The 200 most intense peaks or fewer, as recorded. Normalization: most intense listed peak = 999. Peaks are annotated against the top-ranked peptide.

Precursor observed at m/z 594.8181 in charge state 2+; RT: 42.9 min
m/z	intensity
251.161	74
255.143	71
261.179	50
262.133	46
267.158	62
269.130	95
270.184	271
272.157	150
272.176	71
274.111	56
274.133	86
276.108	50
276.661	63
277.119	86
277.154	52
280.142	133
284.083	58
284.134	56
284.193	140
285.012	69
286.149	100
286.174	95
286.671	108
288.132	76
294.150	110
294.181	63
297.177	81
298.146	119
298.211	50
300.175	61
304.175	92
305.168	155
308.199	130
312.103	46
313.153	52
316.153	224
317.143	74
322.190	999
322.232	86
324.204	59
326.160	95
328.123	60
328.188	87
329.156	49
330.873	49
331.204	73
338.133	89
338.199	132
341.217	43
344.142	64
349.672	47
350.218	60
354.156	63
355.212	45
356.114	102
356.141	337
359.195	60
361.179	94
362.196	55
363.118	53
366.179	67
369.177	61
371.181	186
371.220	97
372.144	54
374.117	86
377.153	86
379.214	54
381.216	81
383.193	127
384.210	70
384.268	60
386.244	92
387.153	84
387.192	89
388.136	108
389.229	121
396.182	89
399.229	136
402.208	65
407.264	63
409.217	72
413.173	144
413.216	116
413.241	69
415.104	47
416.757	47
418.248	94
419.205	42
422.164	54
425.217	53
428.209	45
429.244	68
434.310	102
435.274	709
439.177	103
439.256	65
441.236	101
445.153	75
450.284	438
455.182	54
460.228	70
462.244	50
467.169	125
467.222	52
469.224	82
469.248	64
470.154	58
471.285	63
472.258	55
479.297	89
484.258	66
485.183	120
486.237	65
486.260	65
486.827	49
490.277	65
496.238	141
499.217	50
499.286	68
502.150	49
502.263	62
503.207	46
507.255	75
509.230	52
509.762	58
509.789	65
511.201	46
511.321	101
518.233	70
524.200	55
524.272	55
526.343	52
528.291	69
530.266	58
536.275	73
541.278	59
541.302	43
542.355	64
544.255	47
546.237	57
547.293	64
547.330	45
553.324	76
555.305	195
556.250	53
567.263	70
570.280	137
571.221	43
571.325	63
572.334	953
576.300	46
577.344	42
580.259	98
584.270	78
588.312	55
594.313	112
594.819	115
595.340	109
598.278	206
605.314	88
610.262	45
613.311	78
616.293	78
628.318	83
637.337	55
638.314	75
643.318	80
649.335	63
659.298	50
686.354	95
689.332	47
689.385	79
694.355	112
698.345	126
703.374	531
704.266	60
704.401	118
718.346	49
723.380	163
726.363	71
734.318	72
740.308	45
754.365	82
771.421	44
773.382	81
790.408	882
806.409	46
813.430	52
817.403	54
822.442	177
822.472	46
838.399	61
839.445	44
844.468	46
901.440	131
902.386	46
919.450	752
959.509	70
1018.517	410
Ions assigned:
| m/z | ion |
|---|---|
| 270.184 | b3 |
| 305.168 | y2-NH3 |
| 316.153 | int. VES |
| 322.190 | y2 |
| 338.133 | int. SMH-H2O |
| 356.141 | int. SMH |
| 381.216 | b4-H2O |
| 387.192 | y6-NH3++ |
| 399.229 | b4 |
| 418.248 | y3-NH3 |
| 425.217 | b8-H2O++ |
| 435.274 | y3 |
| 460.228 | y7++ |
| 469.224 | int. SMHI |
| 485.183 | int. ESMH |
| 486.260 | b5 |
| 509.762 | y8++ |
| 555.305 | y4-NH3 |
| 572.334 | y4 |
| 594.819 | precursor++ |
| 686.354 | y5-NH3 |
| 703.374 | y5 |
| 726.363 | a7 |
| 754.365 | b7 |
| 773.382 | y6-NH3 |
| 790.408 | y6 |
| 901.440 | y7-H2O |
| 919.450 | y7 |
| 1018.517 | y8 |
Proposed peptides: {"GLVESMHIFR": "confident, 99%"}
Mods: none | Chemical formula: C53H85N15O14S | Calculated monoisotopic mass: 1187.6121 Da | Precursor error: +8.0 ppm | Intensity explained: 38% | Bond coverage: 7 of 9 | Protein: Uncharacterized protein (LOC123442926, A0A8I6XBR3) | Protein positions: 40-49 | Order taken from the database: G1-L2, F9-R10

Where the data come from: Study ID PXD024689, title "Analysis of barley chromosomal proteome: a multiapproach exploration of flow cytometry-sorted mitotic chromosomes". The sample is from Hordeum vulgare. Conditions of this sample: strain: Morex. Proteins were proteolysed with trypsin. Spectra from maXis.